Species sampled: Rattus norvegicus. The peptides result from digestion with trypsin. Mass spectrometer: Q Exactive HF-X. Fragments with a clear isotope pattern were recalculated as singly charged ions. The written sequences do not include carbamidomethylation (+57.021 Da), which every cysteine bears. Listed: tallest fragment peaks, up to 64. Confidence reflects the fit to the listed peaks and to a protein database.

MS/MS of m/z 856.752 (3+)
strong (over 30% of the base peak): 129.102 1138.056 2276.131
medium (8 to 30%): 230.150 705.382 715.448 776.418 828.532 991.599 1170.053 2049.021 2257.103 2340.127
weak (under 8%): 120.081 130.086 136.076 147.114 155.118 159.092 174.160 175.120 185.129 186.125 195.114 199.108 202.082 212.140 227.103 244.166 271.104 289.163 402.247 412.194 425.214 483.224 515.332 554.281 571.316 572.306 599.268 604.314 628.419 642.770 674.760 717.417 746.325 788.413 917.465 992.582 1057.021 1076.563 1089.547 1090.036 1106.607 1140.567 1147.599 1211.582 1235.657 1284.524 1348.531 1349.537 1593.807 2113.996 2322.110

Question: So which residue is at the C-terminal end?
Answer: R (arginine).

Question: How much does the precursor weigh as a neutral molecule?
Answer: 2567.234 Da, calculated as (m/z − 1.00728) × 3.

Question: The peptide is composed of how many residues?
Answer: Peptide length = 21 residues.

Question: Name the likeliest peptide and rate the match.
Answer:
- TKPESERM(+15.99)PCTEDYLSLILNR - very high

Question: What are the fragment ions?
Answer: y19-CH4SO(2+) = 1138.056, y6 = 715.448, b2 = 230.150, y17-CH4SO = 2049.021, y19(2+) = 1170.053, y8 = 991.599, y7 = 828.532, imm. Y = 136.076, b2-H2O = 212.140, y1 = 175.120, y4 = 515.332, y5 = 628.419, y3 = 402.247, y19-NH3 = 2322.110, y9 = 1106.607, y13 = 1593.807, b19(2+) = 1140.567, y17(2+) = 1057.021, y2 = 289.163, y10 = 1235.657

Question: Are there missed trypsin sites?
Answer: After R7; 1 in total.

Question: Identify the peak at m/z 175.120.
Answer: The peak at m/z 175.120 is the ion y1, which here means the last residue (R), charge 1+.

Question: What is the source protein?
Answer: Albumin (ALB, P02769, Bos taurus), residues 462 to 482.